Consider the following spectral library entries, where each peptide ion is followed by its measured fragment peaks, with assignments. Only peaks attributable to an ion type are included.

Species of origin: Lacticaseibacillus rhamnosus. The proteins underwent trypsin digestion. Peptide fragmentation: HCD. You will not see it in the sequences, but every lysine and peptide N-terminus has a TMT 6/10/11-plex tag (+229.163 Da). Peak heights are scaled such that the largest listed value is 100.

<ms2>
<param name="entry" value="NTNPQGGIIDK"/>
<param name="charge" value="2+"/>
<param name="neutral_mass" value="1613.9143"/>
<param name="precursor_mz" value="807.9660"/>
<mz>230.170 341.215 344.214 376.276 417.265 445.261 531.307 542.280 559.304 604.386 774.492 784.415 798.962 799.453 831.513 898.457 1011.541 1056.626 1124.633 1170.666 1239.649 1271.716</mz>
<intensity>59 6 33 100 13 31 8 8 76 16 12 15 20 69 35 7 16 60 9 12 36 14</intensity>
<assignment>"intact tag" "internal GGII" "b1" "y1" "a2" "b2" "a3" "b3-17" "b3" "y3" "y5" "b5" "prec-18^2" "prec-17^2" "y6" "b7" "b8" "y8" "b9" "y9" "b10" "y10"</assignment>
</ms2>
Chance of being right: 0.99

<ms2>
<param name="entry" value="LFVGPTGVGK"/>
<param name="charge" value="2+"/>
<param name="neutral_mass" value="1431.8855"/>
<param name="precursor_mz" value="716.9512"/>
<mz>230.171 315.260 343.254 433.298 490.323 589.392 787.490 844.508 943.579 1090.643</mz>
<intensity>100 23 68 32 83 62 26 75 45 27</intensity>
<assignment>"intact tag" "a1" "b1" "y2" "b2" "b3" "y6" "b6" "y8" "y9"</assignment>
</ms2>
Chance of being right: 0.99